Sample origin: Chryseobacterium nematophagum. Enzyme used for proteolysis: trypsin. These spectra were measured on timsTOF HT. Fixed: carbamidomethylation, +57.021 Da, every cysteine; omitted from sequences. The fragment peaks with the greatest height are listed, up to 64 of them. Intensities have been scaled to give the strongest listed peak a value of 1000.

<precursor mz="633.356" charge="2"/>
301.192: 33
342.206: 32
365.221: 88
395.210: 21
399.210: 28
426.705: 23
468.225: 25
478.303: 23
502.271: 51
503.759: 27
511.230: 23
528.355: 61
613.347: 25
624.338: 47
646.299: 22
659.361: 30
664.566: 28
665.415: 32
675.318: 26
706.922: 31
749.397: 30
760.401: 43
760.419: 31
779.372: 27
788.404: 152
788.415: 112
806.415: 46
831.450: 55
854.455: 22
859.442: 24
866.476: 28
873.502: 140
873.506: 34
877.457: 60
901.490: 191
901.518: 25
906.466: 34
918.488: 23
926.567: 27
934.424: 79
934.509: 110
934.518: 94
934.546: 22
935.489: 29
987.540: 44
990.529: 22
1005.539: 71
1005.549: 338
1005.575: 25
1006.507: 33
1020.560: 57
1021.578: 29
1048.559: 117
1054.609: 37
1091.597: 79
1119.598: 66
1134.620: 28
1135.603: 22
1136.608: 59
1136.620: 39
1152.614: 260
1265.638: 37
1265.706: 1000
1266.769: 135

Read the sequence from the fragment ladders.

The precursor is at m/z 633.356, its charge is 2+, and its neutral mass is 1264.697 Da.

Reading from the C-terminal end, the y series starts at water plus a proton (19.018):
y? 365.221: +346.203 = a gap, not read here
y? 478.303: +113.082 = L/I
y? 934.509: +456.206 = a gap, not read here
y? 1005.549: +71.040 = A
y? 1152.614: +147.065 = F
End of the y ladder to MH+: 113.09 = L/I

b ladder, read from the N-terminal end, beginning with a proton (1.007):
b? 659.361: +658.354 = a gap, not read here
b? 788.404: +129.043 = E
b? 901.490: +113.086 = L/I
b? 1048.559: +147.069 = F
b? 1119.598: +71.039 = A
The whole peptide (MH+ - H2O) lies 128.10 above the last b ion, matching K

Given the precursor mass, the b ion at 659.361 and the y ion at 934.509 break bonds that are 327.16 apart: a gap, not read here

Together the steps give LFA[327.16]ELFAK, with each open stretch written as its mass. L = Leu or Ile.

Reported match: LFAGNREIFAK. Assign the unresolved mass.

GNR weighs 327.166, for the gap of 327.16.
The peptide's calculated mass is 1264.693 Da.

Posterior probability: 99%
Marked peaks: parent 1265.706 | y9 1005.549 | y10 1152.614 | b8 901.490 | b7 788.404 | b9 1048.559 | y8 934.509 | y3 365.221 | a10 1091.597 | b10 1119.598 | a9 1020.560 | y9-H2O 987.540 | b6 659.361 | internal AGNR 399.210 | y10-H2O 1134.620 | y4 478.303 | y10-NH3 1135.603